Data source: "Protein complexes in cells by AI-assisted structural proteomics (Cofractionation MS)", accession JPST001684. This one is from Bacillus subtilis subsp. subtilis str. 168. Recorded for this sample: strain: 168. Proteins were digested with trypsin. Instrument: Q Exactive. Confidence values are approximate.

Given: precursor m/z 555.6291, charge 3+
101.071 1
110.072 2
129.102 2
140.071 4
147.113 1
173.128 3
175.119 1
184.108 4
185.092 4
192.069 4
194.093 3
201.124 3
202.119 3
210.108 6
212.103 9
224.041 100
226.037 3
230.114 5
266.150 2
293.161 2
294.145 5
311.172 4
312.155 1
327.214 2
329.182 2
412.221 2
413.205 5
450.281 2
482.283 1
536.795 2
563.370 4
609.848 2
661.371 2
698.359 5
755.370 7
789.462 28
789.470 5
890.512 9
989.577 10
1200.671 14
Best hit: RAVPSEDVLSEHLGR - good, 90%
Modified residues: none; Chemical formula: C70H117N23O24; Precursor mass error: +0.8 ppm; Share of listed intensity explained: 7%; Cleavages seen: 5 of 14; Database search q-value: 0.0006; Source protein: DNA polymerase I (polA, O34996); Location: 439-453; Protein's organism: Bacillus subtilis; Observed mass: 1663.865 Da
Peak labels:
101.071 1 n/a
110.072 2 imm H
129.102 2 n/a
140.071 4 n/a
147.113 1 n/a
173.128 3 n/a
175.119 1 y1
184.108 4 n/a
185.092 4 n/a
192.069 4 n/a
194.093 3 n/a
201.124 3 n/a
202.119 3 n/a
210.108 6 n/a
212.103 9 n/a
224.041 100 n/a
226.037 3 n/a
230.114 5 n/a
266.150 2 n/a
293.161 2 n/a
294.145 5 n/a
311.172 4 n/a
312.155 1 n/a
327.214 2 b3
329.182 2 n/a
412.221 2 n/a
413.205 5 n/a
450.281 2 n/a
482.283 1 y4
536.795 2 n/a
563.370 4 n/a
609.848 2 n/a
661.371 2 n/a
698.359 5 y6
755.370 7 b7
789.462 28 n/a
789.470 5 n/a
890.512 9 n/a
989.577 10 n/a
1200.671 14 n/a